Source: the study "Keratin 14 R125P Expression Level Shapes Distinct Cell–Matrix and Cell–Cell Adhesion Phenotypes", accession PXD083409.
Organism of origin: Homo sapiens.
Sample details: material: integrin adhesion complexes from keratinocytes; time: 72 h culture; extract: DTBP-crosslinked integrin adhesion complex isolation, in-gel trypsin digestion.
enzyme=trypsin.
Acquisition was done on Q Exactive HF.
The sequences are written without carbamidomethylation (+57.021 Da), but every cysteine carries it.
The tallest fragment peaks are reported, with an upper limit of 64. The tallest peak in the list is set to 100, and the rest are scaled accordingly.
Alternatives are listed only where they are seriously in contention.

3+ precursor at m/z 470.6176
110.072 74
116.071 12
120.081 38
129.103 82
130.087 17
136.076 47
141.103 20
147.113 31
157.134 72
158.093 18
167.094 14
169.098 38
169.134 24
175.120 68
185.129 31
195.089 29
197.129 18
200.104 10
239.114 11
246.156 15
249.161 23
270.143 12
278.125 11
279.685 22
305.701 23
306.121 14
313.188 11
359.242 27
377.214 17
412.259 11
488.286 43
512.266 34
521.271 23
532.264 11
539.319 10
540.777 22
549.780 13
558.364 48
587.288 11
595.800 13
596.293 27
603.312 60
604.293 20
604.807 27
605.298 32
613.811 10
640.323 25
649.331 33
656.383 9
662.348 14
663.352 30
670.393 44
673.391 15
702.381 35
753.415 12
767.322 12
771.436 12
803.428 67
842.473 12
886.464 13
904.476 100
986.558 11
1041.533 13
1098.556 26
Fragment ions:
* 129.103 = y1-H2O
* 130.087 = y1-NH3
* 147.113 = y1
* 169.134 = a2
* 197.129 = b2
* 279.685 = y5^2
* 539.319 = b5
* 558.364 = y5
* 673.391 = y6
* 986.558 = y9
Top candidate: VPVKDVVDPSKVK
Posterior probability: 90%
Modifications: none
Formula: C64H112N16O19
Error: +1.4 ppm
Bond coverage: 6 of 12
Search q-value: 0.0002
Protein: Filamin-B (FLNB, O75369)
Species: Homo sapiens
Neutral mass: 1408.831 Da
Order not shown by the fragments: V1-P2, V3-K4, P9-V12